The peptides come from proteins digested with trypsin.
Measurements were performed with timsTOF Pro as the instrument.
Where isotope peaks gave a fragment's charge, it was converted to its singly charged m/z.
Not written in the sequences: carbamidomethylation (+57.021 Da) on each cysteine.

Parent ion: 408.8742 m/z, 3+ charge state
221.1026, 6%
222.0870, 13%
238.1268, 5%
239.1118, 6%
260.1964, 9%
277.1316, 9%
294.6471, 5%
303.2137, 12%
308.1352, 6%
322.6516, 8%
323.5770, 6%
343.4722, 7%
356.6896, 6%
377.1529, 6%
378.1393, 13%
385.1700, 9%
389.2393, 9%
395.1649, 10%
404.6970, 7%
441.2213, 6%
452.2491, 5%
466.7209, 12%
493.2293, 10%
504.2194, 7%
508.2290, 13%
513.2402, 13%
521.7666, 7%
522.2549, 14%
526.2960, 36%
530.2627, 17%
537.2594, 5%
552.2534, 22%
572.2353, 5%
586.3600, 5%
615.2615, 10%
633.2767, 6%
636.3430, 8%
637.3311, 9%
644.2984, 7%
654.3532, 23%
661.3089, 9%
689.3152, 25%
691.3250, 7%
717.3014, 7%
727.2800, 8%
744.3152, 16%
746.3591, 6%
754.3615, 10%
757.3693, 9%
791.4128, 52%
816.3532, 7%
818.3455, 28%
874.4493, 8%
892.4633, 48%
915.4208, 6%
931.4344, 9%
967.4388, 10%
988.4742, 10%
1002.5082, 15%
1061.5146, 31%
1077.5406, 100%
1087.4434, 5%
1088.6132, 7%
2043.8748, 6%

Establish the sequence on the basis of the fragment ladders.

The neutral mass calculated from the precursor m/z 408.8742 and charge 3+ is 1223.601 Da.

Starting from water plus a proton (19.018), the y series reads from the C-terminus:
y2 260.1964: +241.1786 = tentatively K + L/I, order unknown
y3 389.2393: +129.0429 = E
y4 526.2960: +137.0567 = H
y5 654.3532: +128.0572 = Q
y6 791.4128: +137.0596 = H
y7 892.4633: +101.0505 = T
y9 1077.5406: +185.0773 = tentatively A + N, or G + Q, order unknown
Interval from the last y ion to the full peptide (MH+): 147.07 = F

Partial sequence: F(185.0773 Da)THQHE(241.1786 Da).

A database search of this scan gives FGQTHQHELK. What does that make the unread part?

185.0773: GQ, 185.080 by calculation
241.1786: LK, 241.179 by calculation
Calculated mass 1223.605 Da; observed 1223.601 Da.

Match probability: 99%
Matched peaks: 221.1026 int TH-H2O, 239.1118 int TH, 260.1964 y2, 277.1316 b5-H2O^2+, 377.1529 int QHE-H2O, 389.2393 y3, 395.1649 int QHE, 526.2960 y4, 530.2627 y9-H2O^2+, 636.3430 y5-H2O, 637.3311 y5-NH3, 654.3532 y5, 791.4128 y6, 874.4493 y7-H2O, 892.4633 y7, 1002.5082 y8-H2O, 1077.5406 y9